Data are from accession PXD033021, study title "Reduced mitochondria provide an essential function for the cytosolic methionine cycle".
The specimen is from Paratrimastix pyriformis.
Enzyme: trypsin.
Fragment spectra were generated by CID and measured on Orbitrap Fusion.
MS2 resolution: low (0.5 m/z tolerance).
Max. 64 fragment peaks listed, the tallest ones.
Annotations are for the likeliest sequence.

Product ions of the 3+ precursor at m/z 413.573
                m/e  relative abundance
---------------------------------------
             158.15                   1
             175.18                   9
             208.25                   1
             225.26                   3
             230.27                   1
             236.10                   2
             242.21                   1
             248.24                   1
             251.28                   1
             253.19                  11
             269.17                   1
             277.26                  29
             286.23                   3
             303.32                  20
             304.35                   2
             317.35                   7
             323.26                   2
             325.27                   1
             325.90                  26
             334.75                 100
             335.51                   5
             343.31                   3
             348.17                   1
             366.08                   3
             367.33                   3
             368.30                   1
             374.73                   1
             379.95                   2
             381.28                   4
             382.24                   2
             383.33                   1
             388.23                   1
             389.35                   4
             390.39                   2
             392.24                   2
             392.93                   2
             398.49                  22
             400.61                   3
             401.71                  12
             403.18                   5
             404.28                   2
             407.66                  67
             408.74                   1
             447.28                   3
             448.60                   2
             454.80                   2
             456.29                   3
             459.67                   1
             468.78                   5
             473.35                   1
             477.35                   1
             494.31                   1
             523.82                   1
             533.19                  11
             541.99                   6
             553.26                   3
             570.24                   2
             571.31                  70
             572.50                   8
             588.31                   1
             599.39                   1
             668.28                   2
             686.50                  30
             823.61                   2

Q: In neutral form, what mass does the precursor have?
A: The value is 1237.697 Da, the product of (m/z − 1.00728) and 3.

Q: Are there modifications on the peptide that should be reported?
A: Yes. Reportable: a TMT 6/10/11-plex tag on the N-terminus.

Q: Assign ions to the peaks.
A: 175.18 is y1 +R | 303.32 is y2 +Q | 277.26 is y4^2 +HL | 334.75 is y5^2 +D | 343.31 is b1 +(+229.16)-L | 456.29 is b2 +L | 571.31 is b3 +D | 686.50 is b4 +D | 823.61 is b5 +H | 468.78 is b6^2 +L | 533.19 is b7^2 +Q | 325.90 is y5-H2O^2 | 407.66 is prec-H2O^3 | 572.50 is b3 iso1

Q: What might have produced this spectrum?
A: {"(+229.16)-LLDDHLQR": "secure"}